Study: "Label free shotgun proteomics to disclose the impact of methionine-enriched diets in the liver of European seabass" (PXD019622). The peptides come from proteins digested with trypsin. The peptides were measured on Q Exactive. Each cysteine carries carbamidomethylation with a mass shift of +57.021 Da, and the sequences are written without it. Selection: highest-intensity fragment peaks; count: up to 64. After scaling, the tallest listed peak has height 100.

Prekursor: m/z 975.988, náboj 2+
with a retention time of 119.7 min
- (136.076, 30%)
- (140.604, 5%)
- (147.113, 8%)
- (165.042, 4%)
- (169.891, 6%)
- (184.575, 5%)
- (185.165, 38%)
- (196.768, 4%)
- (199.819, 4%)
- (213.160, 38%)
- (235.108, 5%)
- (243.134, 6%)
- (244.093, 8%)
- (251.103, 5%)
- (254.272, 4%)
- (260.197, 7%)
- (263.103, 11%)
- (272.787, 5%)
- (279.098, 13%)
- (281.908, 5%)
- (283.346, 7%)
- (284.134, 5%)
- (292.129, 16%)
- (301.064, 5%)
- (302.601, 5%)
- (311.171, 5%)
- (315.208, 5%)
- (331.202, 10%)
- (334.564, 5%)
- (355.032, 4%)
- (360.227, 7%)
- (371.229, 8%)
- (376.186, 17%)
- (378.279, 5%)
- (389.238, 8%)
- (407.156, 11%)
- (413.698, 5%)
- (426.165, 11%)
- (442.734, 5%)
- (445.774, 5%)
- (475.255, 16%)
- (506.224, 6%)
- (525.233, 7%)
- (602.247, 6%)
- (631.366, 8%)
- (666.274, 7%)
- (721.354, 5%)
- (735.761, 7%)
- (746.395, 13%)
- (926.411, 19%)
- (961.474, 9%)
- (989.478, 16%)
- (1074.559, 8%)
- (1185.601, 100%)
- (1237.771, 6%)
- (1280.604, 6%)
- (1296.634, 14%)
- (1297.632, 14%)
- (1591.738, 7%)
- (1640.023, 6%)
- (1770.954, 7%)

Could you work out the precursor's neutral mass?
It is 1949.961 Da, since (m/z − 1.00728) × 2 gives that value.

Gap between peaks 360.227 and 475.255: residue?
Difference 115.028, in line with aspartate (D) (residue mass 115.027).

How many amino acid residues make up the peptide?
Residues: 16.

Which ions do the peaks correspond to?
m/z 136.076: imm(Y)
m/z 147.113: y1
m/z 185.165: a2
m/z 213.160: b2
m/z 235.108: int. FD-CO
m/z 243.134: int. EL
m/z 244.093: int. NE
m/z 251.103: int. DY-CO
m/z 260.197: y2
m/z 263.103: int. FD
m/z 279.098: int. DY
m/z 292.129: int. YQ
m/z 311.171: int. PVN
m/z 360.227: b3
m/z 371.229: y3-H2O
m/z 376.186: int. LFD
m/z 389.238: y3
m/z 407.156: int. DYQ
m/z 426.165: int. FDY
m/z 475.255: b4
m/z 631.366: y5
m/z 746.395: y6
m/z 989.478: y8
m/z 1185.601: y10
m/z 1296.634: y11-NH3
m/z 1297.632: y11-NH3 isotope
m/z 1591.738: y13

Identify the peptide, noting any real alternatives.
VLFDYQPVNEDELELK, 99%

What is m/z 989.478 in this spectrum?
m/z 989.478 is due to y8, that is, the last 8 residues (NEDELELK), charge 1+.

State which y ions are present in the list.
y1, y2, y3, y5, y6, y8, y10 and y13.

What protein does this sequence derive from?
Osteoclast-stimulating factor 1 (A0A8C4GUI1), residues 123 to 138; it is shared, with other genes numbering 1.

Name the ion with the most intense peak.
At m/z 1185.601 the ion is y10, which denotes the last 10 residues (PVNEDELELK), charge 1+.